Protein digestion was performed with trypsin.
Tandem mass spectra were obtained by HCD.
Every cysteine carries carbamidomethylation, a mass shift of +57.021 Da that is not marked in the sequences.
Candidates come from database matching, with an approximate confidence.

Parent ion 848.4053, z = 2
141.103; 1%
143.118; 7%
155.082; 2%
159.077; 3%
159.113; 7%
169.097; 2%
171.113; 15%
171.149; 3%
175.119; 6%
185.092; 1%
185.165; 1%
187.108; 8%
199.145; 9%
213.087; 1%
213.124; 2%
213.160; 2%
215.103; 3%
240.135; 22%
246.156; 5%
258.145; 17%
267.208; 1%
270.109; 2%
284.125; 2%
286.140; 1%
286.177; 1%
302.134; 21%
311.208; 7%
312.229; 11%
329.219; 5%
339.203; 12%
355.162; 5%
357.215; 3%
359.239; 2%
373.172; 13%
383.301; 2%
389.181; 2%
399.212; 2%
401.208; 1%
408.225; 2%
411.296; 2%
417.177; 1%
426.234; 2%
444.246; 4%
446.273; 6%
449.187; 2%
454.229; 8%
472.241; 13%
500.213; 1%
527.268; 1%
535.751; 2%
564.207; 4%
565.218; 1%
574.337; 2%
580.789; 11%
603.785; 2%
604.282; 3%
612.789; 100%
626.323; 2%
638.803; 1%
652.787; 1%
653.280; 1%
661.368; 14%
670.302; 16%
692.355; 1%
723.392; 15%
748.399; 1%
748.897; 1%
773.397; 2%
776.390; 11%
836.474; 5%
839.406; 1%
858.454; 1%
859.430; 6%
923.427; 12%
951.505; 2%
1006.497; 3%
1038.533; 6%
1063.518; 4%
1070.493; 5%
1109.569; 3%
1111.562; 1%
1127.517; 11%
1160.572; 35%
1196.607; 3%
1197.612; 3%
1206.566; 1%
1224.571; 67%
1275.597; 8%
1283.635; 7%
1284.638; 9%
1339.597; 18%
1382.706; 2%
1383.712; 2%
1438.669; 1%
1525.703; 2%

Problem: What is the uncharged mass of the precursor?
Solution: Multiplying (m/z − 1.00728) by 2 gives a neutral mass of 1694.796 Da.

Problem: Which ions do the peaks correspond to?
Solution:
175.119,y(1)
246.156,y(2)
359.239,y(3)
446.273,y(4)
574.337,y(5)
661.368,y(6)
776.390,y(7)
923.427,y(8)
1070.493,y(9)
535.751,y(9)++
1127.517,y(10)
1224.571,y(11)
612.789,y(11)++
1339.597,y(12)
670.302,y(12)++
1438.669,y(13)
1525.703,y(14)
171.113,b(2)
258.145,b(3)
357.215,b(4)
472.241,b(5)
859.430,y(8)-CH4SO
1006.497,y(9)-CH4SO
1063.518,y(10)-CH4SO
1160.572,y(11)-CH4SO
1206.566,y(11)-H2O
580.789,y(11)-CH4SO++
603.785,y(11)-H2O++
1275.597,y(12)-CH4SO
240.135,b(3)-H2O
339.203,b(4)-H2O
454.229,b(5)-H2O
143.118,a(2)
329.219,a(4)
444.246,a(5)
839.406,p-H2O++
155.082,int PG
159.077,int AS
159.113,int SV-CO
169.097,int SV-H2O
185.092,int DP-CO
187.108,int SV
213.087,int DP
215.103,int VD
270.109,int DPG
284.125,int SVD-H2O
302.134,int SVD
373.172,int ASVD
417.177,int DPGF
449.187,int PGFM[Oxidation]
604.282,y(11)-H2O++ isotope

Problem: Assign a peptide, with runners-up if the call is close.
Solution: {"VASVDPGFM[Oxidation]DSQSLAR": 0.99}

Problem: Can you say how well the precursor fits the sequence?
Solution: The calculated m/z comes out at 848.4040, for an error of +1.6 ppm.

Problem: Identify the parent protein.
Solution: Gamma-2-syntrophin (SNTG2, Q9NY99), residues 518 to 533.